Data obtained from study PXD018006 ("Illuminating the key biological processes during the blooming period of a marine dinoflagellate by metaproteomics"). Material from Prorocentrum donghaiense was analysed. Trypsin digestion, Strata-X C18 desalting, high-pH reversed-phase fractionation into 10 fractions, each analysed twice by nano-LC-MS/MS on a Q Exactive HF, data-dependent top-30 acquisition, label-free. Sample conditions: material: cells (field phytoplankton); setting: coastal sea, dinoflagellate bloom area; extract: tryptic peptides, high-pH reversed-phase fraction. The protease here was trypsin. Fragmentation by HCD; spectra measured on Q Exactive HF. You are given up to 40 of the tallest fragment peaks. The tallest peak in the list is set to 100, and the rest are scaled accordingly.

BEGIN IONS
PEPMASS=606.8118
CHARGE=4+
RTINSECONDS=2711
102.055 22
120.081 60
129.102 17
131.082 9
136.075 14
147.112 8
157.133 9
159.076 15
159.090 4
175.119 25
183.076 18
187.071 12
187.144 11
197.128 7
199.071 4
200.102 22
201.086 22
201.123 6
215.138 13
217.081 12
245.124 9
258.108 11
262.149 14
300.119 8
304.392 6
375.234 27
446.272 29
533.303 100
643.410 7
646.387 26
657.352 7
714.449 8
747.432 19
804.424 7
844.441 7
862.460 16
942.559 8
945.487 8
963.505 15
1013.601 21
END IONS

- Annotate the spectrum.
  175.119 = y1 +R, 262.149 = y2 +S, 375.234 = y3 +L, 446.272 = y4 +A, 533.303 = y5 +S, 646.387 = y6 +L, 747.432 = y7 +T, 862.460 = y8 +D, 963.505 = y9 +T, 129.102 = b2 2+ +KK, 657.352 = b6, 804.424 = b7 +F, 245.124 = y2-NH3, 844.441 = y8-H2O, 945.487 = y9-H2O, 131.082 = internal SA-CO, 159.076 = internal SA, 183.076 = internal EA-H2O, 187.071 = internal GE, 187.144 = internal LT-CO, 197.128 = internal LT-H2O, 199.071 = internal TD-H2O, 201.086 = internal EA, 201.123 = internal LS, 215.138 = internal LT, 217.081 = internal TD, 258.108 = internal AGE, 102.055 = imm(E), 120.081 = imm(F)

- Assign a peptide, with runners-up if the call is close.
  KKEAAEFSAGEAELTDTLSALSR - near certain